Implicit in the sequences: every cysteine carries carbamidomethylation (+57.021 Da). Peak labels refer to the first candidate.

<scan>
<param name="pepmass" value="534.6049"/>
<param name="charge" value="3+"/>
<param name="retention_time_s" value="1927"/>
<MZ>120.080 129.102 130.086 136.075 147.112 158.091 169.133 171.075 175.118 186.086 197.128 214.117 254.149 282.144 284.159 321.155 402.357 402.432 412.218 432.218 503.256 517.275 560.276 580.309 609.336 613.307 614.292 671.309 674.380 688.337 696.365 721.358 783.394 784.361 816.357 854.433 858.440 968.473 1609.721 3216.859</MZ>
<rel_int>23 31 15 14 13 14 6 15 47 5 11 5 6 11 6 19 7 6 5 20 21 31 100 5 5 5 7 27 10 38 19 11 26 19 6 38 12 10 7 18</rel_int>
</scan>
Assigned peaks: y1 +R (175.118), y4 +AGE (432.218), y5 +A (503.256), y6 +G (560.276), y7 +Q (688.337), y9 +GL (858.440), b2 +QG (186.086), b4^2 +KP(+15.99) (214.117), y7-17 (671.309), b6-18 (613.307), b6-17 (614.292), b8-17 (784.361), a2 (158.091), int. P(+15.99)G (171.075), int. P(+15.99)GL (284.159), int. P(+15.99)GLQ (412.218), imm. F (120.080)
Leading candidate: QGKP(+15.99)GFP(+15.99)GLQGAAGER
Confidence: likely

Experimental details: Source organism: Schistosoma mansoni. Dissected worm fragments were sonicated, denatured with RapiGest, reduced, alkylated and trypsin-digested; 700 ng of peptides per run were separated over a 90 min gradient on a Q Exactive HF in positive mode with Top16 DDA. Recorded for this sample: material: esophageal fragment of adult worm; time: adult, 45 days after mouse infection. Protease: trypsin. The measurements were made on Q Exactive HF.